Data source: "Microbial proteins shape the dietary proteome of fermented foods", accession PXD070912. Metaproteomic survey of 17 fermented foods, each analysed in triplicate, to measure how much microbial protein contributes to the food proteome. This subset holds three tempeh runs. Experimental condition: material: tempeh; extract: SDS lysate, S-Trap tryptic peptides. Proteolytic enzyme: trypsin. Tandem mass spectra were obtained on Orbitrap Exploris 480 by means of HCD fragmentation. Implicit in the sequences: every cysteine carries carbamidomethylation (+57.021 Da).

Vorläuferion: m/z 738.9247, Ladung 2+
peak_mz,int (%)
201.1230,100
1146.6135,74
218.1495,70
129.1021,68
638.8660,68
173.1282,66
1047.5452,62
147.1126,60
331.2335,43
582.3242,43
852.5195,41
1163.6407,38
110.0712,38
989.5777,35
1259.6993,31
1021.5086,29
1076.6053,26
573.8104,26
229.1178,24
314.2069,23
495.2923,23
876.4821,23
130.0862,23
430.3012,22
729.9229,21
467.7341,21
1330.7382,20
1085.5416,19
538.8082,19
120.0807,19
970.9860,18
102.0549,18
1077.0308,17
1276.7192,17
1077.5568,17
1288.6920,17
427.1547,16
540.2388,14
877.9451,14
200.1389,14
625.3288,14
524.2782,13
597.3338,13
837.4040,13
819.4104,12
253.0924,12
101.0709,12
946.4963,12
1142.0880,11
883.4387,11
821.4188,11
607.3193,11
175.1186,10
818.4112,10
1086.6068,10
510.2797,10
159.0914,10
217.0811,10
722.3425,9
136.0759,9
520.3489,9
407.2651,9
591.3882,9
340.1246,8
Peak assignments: 201.1230 -> b2 | 1146.6135 -> b11 | 218.1495 -> y2 | 129.1021 -> y1-H2O | 638.8660 -> y12^2 | 173.1282 -> a2 | 1047.5452 -> b10 | 147.1126 -> y1 | 331.2335 -> y3 | 582.3242 -> y11^2 | 852.5195 -> y8 | 1163.6407 -> y11 | 110.0712 -> imm H | 989.5777 -> y9 | 1259.6993 -> b12 | 1076.6053 -> y10 | 573.8104 -> b11^2 | 314.2069 -> b3 | 495.2923 -> y9^2 | 130.0862 -> y1-NH3 | 430.3012 -> y4 | 729.9229 -> precursor-H2O^2 | 467.7341 -> b9^2 | 1330.7382 -> b13 | 538.8082 -> y10^2 | 1276.7192 -> y12 | 427.1547 -> internal SSHD | 200.1389 -> y2-H2O | 625.3288 -> b6 | 524.2782 -> b10^2 | 597.3338 -> a6 | 837.4040 -> b8 | 253.0924 -> internal HD | 607.3193 -> b6-H2O | 722.3425 -> b7-H2O | 520.3489 -> internal PPIVL | 407.2651 -> internal PPIV | 591.3882 -> internal PPIVLA | 340.1246 -> internal SHD
Ranking: {"SILSSHDPPIVLAK": "99%"}
Chemical formula: C67H113N17O20
Calculated monoisotopic mass: 1475.8348 Da
Mass error: +0.0 ppm
Matched intensity: 77%
Measured neutral mass: 1475.835 Da